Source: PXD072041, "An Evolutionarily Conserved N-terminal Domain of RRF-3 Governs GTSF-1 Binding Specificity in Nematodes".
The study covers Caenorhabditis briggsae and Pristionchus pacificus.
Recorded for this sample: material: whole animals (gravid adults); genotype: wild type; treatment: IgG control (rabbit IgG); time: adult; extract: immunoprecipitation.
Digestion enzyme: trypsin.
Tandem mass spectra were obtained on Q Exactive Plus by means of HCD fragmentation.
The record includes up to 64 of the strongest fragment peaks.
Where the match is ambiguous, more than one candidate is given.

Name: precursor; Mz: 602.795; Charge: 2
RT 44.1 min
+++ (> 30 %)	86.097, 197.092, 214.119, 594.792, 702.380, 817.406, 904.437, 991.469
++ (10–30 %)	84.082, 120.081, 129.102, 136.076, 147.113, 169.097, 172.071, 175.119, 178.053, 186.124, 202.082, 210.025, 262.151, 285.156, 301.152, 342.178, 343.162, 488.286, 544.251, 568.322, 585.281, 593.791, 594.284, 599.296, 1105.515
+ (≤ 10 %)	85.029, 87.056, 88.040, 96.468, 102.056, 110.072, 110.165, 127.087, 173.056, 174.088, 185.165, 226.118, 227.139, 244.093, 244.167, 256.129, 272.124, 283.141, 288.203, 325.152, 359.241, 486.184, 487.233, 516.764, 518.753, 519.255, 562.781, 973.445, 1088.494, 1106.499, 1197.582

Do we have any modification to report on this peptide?
Nope.

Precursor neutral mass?
1203.575 Da; that is (m/z − 1.00728) times 2.

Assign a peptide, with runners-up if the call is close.
VNSSDVDEAIR - secure, 99%

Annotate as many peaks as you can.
{"imm. L/I": 86.097, "imm. N": 87.056, "imm. D": 88.040, "imm. E": 102.056, "internal-NS-CO": 174.088, "y1": 175.119, "a2": 186.124, "b2-NH3": 197.092, "internal-NS": 202.082, "b2": 214.119, "b3-H2O": 283.141, "y2": 288.203, "b3": 301.152, "y3": 359.241, "b5-NH3": 486.184, "y9-H2O^2": 487.233, "y4": 488.286, "y10-H2O^2": 544.251, "p-H2O^2": 593.791, "p-NH3^2": 594.284, "y6": 702.380, "y7": 817.406, "y8": 904.437, "y9": 991.469, "y10-NH3": 1088.494, "y10": 1105.515}

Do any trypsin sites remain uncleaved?
None present.

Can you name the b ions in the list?
b2 and b3.